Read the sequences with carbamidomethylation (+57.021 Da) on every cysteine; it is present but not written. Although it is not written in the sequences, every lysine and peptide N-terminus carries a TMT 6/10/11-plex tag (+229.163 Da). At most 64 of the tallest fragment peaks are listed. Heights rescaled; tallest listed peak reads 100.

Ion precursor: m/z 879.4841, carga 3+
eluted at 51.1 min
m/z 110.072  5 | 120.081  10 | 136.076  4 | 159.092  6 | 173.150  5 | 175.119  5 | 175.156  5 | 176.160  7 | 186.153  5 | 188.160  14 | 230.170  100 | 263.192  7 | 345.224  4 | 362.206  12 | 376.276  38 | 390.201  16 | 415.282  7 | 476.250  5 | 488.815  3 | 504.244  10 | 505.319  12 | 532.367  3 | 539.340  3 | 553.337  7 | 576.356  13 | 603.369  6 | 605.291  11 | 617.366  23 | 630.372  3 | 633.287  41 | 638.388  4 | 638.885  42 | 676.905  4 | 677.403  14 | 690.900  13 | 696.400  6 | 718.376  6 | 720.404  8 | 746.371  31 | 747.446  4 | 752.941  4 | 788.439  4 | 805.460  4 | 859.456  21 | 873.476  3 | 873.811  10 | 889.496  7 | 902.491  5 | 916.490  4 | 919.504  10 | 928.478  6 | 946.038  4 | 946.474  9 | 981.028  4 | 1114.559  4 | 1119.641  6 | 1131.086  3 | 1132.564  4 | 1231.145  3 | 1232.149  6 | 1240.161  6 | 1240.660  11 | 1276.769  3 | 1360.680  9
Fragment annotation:
cleaved tag 230.170
y7²⁺ 638.885
b3 633.287
y1 376.276
b4 746.371
b5 859.456
b1 390.201
y4 677.403
y3 576.356
a1 362.206
y2 505.319
a3 605.291
b2 504.244
precursor-NH3³⁺ 873.811
y6 919.504
b9 1360.680
y11²⁺ 889.496
y8²⁺ 696.400
a4 718.376
imm. W 159.092
b6-H2O 928.478
a2 476.250
y9²⁺ 752.941
b7-H2O 1114.559
b11²⁺ 916.490
y5 805.460
y12²⁺ 946.038
b7 1132.564
y5-NH3 788.439
y7 1276.769
y7-NH3²⁺ 630.372
precursor-H2O³⁺ 873.476
b15²⁺ 1131.086
Best candidate: CNEIISWLDKNQTAEK
P(correct): 99%
Close rivals: none
Modifications: only the fixed ones; Chemical formula: C107[13C]12H193N26[15N]3O35S; Monoisotopic mass: 2635.4248 Da; Precursor error: +2.1 ppm; Matched intensity: 69%; Bond coverage: 14 of 15; From protein: Heat shock cognate 71 kDa protein (Hspa8, P63017); Protein positions: 574-589; Taxon: Mus musculus; Observed mass: 2635.430 Da; Order not shown by the fragments: S6-W7

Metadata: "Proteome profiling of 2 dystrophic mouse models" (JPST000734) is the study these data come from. The sample under study is from Mus musculus. Conditions of this sample: strain: C57BL/6 background; material: tibialis anterior muscle; health: mixed: healthy and Duchenne muscular dystrophy models; time: 16 weeks of age; multiplexed genotypes: wild type, mdx, mdx52 (3 mice each); fraction: IEF fraction 62. Digested with trypsin. These are HCD spectra acquired on Q Exactive.